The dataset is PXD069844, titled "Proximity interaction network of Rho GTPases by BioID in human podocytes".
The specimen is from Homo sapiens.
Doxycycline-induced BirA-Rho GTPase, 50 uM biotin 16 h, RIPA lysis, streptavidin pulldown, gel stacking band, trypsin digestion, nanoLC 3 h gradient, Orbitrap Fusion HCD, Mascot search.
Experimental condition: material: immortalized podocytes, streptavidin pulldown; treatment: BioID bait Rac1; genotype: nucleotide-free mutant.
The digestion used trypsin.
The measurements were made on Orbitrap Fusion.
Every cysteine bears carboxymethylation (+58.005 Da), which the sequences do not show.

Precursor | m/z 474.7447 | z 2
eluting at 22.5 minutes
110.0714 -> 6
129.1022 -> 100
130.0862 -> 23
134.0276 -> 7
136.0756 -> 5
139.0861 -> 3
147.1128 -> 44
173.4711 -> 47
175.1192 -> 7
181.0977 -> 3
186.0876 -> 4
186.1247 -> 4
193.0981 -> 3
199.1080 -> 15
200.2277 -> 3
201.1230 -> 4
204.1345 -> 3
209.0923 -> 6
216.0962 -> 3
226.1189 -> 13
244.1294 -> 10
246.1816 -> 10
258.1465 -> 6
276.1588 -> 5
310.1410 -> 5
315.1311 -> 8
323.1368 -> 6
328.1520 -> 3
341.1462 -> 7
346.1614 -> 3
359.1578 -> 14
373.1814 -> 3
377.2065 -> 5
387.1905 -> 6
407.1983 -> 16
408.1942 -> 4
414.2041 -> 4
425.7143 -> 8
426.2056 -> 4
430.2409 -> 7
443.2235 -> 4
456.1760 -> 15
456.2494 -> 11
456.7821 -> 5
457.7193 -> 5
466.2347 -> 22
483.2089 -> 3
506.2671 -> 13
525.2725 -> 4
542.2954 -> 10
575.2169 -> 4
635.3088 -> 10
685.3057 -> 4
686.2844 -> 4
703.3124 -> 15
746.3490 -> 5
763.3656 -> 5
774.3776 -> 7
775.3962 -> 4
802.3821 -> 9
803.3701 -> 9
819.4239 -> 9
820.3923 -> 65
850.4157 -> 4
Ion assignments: 147.1128 -> y_1 +K, 246.1816 -> y_2 +V, 407.1983 -> y_3 +C, 506.2671 -> y_4 +V, 635.3088 -> y_5 +E, 763.3656 -> y_6 +Q, 820.3923 -> y_7 +G, 186.1247 -> b_2 +KG, 443.2235 -> b_4 +QE, 542.2954 -> b_5 +V, 703.3124 -> b_6 +C, 802.3821 -> b_7 +V, 129.1022 -> y_1-H2O, 130.0862 -> y_1-NH3, 746.3490 -> y_6-NH3, 373.1814 -> y_6-H2O++, 803.3701 -> y_7-NH3, 426.2056 -> b_4-NH3, 525.2725 -> b_5-NH3, 685.3057 -> b_6-H2O, 686.2844 -> b_6-NH3, 466.2347 -> precursor-NH3++, 186.0876 -> int(GQ), 315.1311 -> int(GQE)
First choice: KGQEVCVK - secure
Chemical formula: C39H69N11O14S; Calculated monoisotopic mass: 947.4746 Da; Explained intensity: 58%; Bonds covered: 7 of 7; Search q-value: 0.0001; Species: Homo sapiens; Measured neutral mass: 947.475 Da; Order not shown by the fragments: none